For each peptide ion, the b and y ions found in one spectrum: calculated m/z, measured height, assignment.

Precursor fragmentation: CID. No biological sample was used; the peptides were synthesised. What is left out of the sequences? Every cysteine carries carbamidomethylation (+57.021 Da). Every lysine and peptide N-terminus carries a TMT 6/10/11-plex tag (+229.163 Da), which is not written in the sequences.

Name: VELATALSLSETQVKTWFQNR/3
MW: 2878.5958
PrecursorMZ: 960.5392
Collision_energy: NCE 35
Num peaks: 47
329.239 10 b1
375.688 1 y5^2
417.220 3 y3
458.281 19 b2
564.289 15 y4
571.365 17 b3
604.841 9 y7^2
642.402 21 b4
654.375 8 y8^2
718.404 5 y9^2
743.450 15 b5
750.368 17 y5
768.928 30 y10^2
814.487 27 b6
833.449 7 y11^2
851.416 33 y6
876.965 12 y12^2
927.571 100 b7
933.507 22 y13^2
977.023 17 y14^2
1014.603 10 b8
1015.101 41 b15^2
1033.565 27 y15^2
1065.625 24 b16^2
1069.084 16 y16^2
1119.608 34 y17^2
1127.687 5 b9
1155.126 35 y18^2
1158.664 3 b17^2
1208.674 19 y7
1211.668 44 y19^2
1214.719 6 b10
1232.199 10 b18^2
1276.190 59 y20^2
1296.228 15 b19^2
1307.742 14 y8
1343.762 7 b11
1353.249 28 b20^2
1435.801 5 y9
1444.810 2 b12
1536.848 8 y10
1572.868 1 b13
1665.891 3 y11
1671.937 7 b14
1752.923 6 y12
1866.007 3 y13
1953.039 5 y14

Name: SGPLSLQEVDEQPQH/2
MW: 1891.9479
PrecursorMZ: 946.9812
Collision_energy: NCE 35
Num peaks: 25
317.202 2 b1
374.224 3 b2
381.188 48 y3
471.276 1 b3
491.217 6 y8^2
509.247 3 y4
584.361 15 b4
638.289 14 y5
671.393 17 b5
753.316 16 y6
784.477 20 b6
852.385 10 y7
912.535 23 b7
981.427 4 y8
1041.578 34 b8
1109.486 2 y9
1140.646 36 b9
1222.570 4 y10
1255.673 70 b10
1309.602 5 y11
1384.716 35 b11
1512.774 100 b12
1519.739 2 y13
1576.760 2 y14
1737.886 21 b14

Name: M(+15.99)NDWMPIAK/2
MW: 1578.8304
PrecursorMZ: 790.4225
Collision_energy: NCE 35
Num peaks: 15
376.276 20 y1
377.206 5 b1
447.313 21 y2
491.249 2 b2
560.397 3 y3
606.275 67 b3
657.450 78 y4
792.355 2 b4
923.395 34 b5
974.569 100 y6
1020.448 2 b6
1089.596 4 y7
1133.532 8 b7
1203.639 10 y8
1204.569 12 b8

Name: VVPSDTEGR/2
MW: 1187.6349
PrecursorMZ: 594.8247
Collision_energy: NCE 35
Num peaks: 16
175.119 1 y1
232.140 31 y2
329.239 42 b1
361.183 2 y3
428.307 56 b2
430.709 2 y8^2
462.231 94 y4
577.258 11 y5
612.392 2 b4
664.290 2 y6
727.419 100 b5
761.342 58 y7
828.466 5 b6
860.411 36 y8
957.509 36 b7
1014.531 9 b8